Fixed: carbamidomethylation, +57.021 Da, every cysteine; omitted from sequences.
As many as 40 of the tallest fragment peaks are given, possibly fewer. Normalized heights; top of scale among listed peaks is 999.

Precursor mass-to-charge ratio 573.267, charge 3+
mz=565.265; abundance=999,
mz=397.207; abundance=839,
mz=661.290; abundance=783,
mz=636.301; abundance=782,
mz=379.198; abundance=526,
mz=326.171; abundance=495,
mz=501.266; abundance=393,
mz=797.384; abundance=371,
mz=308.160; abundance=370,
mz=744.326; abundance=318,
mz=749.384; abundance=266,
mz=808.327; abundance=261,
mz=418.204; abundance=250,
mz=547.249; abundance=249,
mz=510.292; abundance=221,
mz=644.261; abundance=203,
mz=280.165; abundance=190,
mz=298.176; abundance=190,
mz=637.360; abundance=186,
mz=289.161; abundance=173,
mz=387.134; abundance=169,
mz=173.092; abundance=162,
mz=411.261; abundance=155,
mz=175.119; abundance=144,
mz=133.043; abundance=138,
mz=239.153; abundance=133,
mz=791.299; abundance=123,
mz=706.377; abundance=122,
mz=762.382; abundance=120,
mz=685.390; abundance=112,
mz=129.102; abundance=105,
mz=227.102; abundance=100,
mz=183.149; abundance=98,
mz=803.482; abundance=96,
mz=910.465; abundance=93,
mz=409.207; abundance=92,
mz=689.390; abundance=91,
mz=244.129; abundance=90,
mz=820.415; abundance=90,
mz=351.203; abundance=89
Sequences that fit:
- LPSLPECLM[+15.9949]NEENR, confident
Modified residues: oxidation on M9 | Calculated mass: 1716.7811 Da | Species: Sordaria macrospora | Measured neutral mass: 1716.779 Da | Peptide ends: one end was not made by the enzyme | Stretches of unproven order: L1-S3, P5-E6
Fragment matches: 133.043 immonium C(cam), 175.119 y1, 183.149 a2, 280.165 b3-H2O, 289.161 y2, 298.176 b3, 387.134 int. PEC, 411.261 b4, 418.204 y3, 547.249 y4, 637.360 b6, 644.261 y5-NH3, 661.290 y5, 744.326 y6-CH4SO, 791.299 y6-NH3, 797.384 b7, 808.327 y6, 910.465 b8

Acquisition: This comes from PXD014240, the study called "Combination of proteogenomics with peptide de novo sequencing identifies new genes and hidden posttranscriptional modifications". Sample organism: Sordaria macrospora. Proteolysis: trypsin.